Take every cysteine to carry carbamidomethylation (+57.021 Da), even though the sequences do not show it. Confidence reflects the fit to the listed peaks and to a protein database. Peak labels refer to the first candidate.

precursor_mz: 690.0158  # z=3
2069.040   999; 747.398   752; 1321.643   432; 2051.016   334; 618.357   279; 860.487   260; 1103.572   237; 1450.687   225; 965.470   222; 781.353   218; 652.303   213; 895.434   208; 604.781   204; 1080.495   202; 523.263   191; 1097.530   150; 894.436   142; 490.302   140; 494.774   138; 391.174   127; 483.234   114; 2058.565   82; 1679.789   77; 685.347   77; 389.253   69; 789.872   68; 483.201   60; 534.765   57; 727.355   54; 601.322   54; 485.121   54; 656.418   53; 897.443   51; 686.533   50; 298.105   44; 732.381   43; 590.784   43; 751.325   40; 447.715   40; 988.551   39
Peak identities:
* 389.253 = y2 +K(hib)R
* 490.302 = y3 +T
* 618.357 = y4 +Q
* 747.398 = y5 +E
* 860.487 = y6 +L
* 988.551 = y7 +Q
* 494.774 = y7 2+
* 1103.572 = y8 +D
* 523.263 = b5
* 652.303 = b6 +E
* 781.353 = b7 +E
* 391.174 = b7 2+
* 894.436 = b8 +L
* 447.715 = b8 2+
* 965.470 = b9 +A
* 483.234 = b9 2+
* 1080.495 = b10 +D
* 604.781 = b11 2+ +Q
* 1321.643 = b12 +L
* 1450.687 = b13 +E
* 789.872 = b14 2+ +Q
* 1679.789 = b15 +T
* 601.322 = y4-NH3
Peptide call: HSQAVEELADQLEQTK(hib)R, probability 90%
Mods: hydroxyisobutyrylation on K16; Formula: C86H142N26O33; Measured neutral mass: 2067.026 Da; Residues whose order the peaks leave open: H1-V5, K16-R17

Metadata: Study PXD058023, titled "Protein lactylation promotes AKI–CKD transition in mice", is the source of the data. The sample derives from Mus musculus. Experimental condition: material: kidney. Proteins were proteolysed with trypsin. MS/MS acquired on timsTOF Pro. Where isotope peaks gave a fragment's charge, it was converted to its singly charged m/z.